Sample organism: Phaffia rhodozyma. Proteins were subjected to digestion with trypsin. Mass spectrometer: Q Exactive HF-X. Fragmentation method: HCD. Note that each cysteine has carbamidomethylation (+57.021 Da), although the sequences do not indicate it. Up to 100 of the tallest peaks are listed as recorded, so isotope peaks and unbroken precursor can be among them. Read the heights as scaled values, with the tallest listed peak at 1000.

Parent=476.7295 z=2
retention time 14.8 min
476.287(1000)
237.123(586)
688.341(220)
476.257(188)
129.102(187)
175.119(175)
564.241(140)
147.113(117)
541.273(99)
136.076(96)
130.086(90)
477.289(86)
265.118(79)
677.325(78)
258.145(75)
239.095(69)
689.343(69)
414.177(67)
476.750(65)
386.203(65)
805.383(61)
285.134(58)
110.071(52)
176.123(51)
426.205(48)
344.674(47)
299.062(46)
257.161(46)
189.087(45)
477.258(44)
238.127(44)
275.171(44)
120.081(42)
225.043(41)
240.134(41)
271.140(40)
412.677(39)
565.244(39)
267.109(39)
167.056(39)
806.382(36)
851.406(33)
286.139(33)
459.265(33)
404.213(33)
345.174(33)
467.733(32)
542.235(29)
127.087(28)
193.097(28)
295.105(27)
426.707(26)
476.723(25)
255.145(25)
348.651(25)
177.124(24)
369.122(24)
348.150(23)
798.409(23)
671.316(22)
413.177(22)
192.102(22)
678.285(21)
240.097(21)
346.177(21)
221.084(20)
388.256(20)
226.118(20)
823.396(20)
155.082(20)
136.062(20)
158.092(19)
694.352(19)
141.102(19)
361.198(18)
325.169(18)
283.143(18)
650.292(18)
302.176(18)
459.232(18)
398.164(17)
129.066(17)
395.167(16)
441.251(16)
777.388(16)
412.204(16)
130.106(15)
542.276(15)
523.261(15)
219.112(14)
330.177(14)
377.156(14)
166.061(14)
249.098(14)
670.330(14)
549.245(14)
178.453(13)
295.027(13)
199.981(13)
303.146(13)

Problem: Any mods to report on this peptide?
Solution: No, none to report.

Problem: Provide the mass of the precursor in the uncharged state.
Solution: The value is 951.444 Da, the product of (m/z − 1.00728) and 2.

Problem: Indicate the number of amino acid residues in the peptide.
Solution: Length: 7 residues.

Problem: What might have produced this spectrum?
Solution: TYFHEQK
How sure: confident

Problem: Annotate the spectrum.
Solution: 147.113 [y1] | 275.171 [y2] | 404.213 [y3] | 541.273 [y4] | 271.140 [y4^2] | 688.341 [y5] | 344.674 [y5^2] | 851.406 [y6] | 426.205 [y6^2] | 265.118 [b2] | 549.245 [b4] | 678.285 [b5] | 129.102 [y1-18] | 130.086 [y1-17] | 257.161 [y2-18] | 258.145 [y2-17] | 386.203 [y3-18] | 523.261 [y4-18] | 670.330 [y5-18] | 671.316 [y5-17] | 395.167 [b6-17^2] | 237.123 [a2] | 650.292 [a5] | 249.098 [internal HE-18] | 267.109 [internal HE] | 285.134 [internal FH] | 414.177 [internal FHE] | 542.235 [internal FHEQ] | 110.071 [Imm-H] | 120.081 [Imm-F] | 136.076 [Imm-Y] | 130.106 [y1-18+i] | 238.127 [a2+i] | 345.174 [y5^2+i] | 426.707 [y6^2+i] | 542.276 [y4+i] | 689.343 [y5+i]

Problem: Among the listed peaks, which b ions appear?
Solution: b2, b4 and b5.

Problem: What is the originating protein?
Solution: Aspartate-trna ligase (A0A0F7SRC0), residues 85 to 91.

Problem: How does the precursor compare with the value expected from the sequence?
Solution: Computed m/z 476.7298, giving -0.6 ppm error.